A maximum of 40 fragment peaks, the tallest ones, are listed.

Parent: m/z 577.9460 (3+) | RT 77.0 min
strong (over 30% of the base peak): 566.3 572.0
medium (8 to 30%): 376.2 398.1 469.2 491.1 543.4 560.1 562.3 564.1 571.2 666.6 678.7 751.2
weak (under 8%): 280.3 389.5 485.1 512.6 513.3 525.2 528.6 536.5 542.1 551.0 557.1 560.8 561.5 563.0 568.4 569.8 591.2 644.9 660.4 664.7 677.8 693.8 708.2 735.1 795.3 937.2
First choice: none found
Observed mass: 1730.816 Da

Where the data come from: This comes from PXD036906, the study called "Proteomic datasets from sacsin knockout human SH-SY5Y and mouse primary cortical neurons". The sample originates from Mus musculus. Enzyme: trypsin. These are CID spectra. MS2 resolution: low (0.5 m/z tolerance).